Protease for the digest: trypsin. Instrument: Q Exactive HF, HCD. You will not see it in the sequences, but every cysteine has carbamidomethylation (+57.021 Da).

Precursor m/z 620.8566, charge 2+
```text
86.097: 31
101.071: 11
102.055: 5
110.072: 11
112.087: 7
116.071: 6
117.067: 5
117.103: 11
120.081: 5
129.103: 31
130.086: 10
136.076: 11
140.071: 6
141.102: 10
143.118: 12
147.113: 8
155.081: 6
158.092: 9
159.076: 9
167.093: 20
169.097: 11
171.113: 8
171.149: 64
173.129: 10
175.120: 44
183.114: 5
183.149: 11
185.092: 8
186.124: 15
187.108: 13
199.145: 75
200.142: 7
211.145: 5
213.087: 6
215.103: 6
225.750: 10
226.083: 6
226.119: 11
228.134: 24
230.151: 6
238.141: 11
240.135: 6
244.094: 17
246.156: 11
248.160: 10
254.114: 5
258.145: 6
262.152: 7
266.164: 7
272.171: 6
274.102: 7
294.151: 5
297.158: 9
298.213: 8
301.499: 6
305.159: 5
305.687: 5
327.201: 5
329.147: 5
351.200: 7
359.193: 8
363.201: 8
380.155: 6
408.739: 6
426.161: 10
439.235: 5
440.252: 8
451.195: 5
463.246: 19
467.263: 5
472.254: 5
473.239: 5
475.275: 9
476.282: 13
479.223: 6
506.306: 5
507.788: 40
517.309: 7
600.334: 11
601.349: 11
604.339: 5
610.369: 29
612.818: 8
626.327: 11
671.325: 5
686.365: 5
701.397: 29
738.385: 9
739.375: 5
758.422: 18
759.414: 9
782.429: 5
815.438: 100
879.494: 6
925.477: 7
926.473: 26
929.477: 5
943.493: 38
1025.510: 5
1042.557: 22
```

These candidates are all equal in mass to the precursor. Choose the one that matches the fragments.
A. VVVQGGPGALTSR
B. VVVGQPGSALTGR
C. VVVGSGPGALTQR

Select A (VVVQGGPGALTSR). Match counts for b and y ions: 14 for A, 9 for B and 7 for C.

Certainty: 99%
Peak annotations: y9 815.438, b2 199.145, a2 171.149, y1 175.120, y10 943.493, imm. L/I 86.097, y7 701.397, y10-NH3 926.473, int VQ 228.134, y11 1042.557, y10-H2O 2+ 463.246, y8 758.422, y4 476.282, int PGA 226.119, imm. Q 101.071, y1-NH3 158.092, y3 363.201, b3 298.213, int PGALT 440.252, int VQ-CO 200.142, y2 262.152, imm. R-NH3 112.087, y10-H2O 925.477, y7 2+ 351.200, int GP 155.081, y6 604.339, int VVQ 327.201, y10 2+ 472.254